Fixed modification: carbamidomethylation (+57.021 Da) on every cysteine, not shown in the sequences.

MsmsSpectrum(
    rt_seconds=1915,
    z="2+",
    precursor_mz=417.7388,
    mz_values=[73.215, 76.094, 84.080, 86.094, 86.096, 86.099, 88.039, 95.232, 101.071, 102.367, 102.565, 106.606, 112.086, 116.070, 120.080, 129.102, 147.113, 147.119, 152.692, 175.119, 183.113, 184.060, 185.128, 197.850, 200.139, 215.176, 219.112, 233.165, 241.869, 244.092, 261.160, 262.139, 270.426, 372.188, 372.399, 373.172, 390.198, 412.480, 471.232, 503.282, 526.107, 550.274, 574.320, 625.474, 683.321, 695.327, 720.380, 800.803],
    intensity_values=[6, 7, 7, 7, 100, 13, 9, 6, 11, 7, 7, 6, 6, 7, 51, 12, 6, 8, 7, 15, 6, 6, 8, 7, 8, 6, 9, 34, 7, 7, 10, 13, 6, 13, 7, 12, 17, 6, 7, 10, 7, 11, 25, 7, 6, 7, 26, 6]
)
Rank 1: LFALQDK (99%)
Theoretical neutral mass: 833.4647 Da
Precursor mass error: -2.0 ppm
Cleavages seen: 5 of 6
Observed mass: 833.463 Da
Residues whose order the peaks leave open: L1-F2
Annotation:
mz,ion
86.096,L/I immonium
120.080,F immonium
233.165,a2
574.320,y5
390.198,y3
262.139,y2
372.188,y3-H2O
129.102,y1-H2O
373.172,y3-NH3
101.071,Q immonium
261.160,b2
503.282,y4
219.112,int FA
88.039,D immonium
185.128,int AL
244.092,int QD
84.080,K-NH3 immonium
147.113,y1

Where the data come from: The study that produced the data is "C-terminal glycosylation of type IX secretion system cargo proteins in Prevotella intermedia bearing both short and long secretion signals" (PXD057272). This sample is of Prevotella intermedia ATCC 25611 = DSM 20706 origin. Sample conditions: strain: ATCC 25611; medium: brain-heart infusion and tryptic soy broth with hemin, vitamin K and cysteine; time: 24 h growth. Digestion: trypsin. What were the spectra measured on? Orbitrap Fusion Lumos.